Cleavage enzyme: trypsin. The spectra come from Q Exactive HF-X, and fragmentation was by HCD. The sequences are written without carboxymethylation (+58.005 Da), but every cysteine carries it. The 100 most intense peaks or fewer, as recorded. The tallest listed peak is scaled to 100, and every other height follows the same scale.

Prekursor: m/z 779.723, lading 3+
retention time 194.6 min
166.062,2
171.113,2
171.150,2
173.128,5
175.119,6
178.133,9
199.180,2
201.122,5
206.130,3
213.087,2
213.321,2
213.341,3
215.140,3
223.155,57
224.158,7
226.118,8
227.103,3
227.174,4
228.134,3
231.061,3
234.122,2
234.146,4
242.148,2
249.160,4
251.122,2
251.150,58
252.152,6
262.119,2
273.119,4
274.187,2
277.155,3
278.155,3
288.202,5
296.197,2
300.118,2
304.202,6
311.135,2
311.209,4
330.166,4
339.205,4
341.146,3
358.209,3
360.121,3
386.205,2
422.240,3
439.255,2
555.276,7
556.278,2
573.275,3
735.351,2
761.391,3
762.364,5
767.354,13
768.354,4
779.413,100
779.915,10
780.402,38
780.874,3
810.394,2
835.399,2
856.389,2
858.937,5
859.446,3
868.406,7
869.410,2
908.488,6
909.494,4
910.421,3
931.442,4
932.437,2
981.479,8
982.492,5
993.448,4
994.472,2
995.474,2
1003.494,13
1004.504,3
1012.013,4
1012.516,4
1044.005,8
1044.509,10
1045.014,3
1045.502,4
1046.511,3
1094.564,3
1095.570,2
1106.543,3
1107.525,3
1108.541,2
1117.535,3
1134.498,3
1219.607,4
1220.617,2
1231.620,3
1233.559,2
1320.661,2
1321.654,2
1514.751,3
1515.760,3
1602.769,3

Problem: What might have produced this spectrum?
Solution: HLPGAIM[Oxidation]SPGEHILTPDSSFSK, probability 99%

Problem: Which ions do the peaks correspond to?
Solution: int(IL-28) (199.180) | int(PD) (213.087) | int(LT) (215.140) | a2 (223.155) | a2 isotope (224.158) | int(PGA) (226.118) | int(IL) (227.174) | y2 (234.146) | int(GAI) (242.148) | b2 (251.150) | b2 isotope (252.152) | int(PDS) (300.118) | int(LPGA) (339.205) | y5 (555.276) | y5 isotope (556.278) | y7 (767.354) | y7 isotope (768.354) | y8 (868.406) | y8 isotope (869.410) | y17(2+) (931.442) | y9 (981.479) | y20-64(2+) (1012.013) | y20-64(2+) isotope (1012.516) | y20(2+) (1044.005) | y20(2+) isotope (1044.509) | y20(2+) 2nd isotope (1045.014) | y10 (1094.564) | y10 isotope (1095.570) | b11 (1106.543) | y11 (1231.620) | y14 (1514.751) | y14 isotope (1515.760)

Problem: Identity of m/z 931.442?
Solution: That peak, m/z 931.442, is y17(2+): the last 17 residues (IMSPGEHILTPDSSFSK), charge 2+.

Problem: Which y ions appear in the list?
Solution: y2, y5, y7, y8, y9, y10, y11, y14, y17 and y20.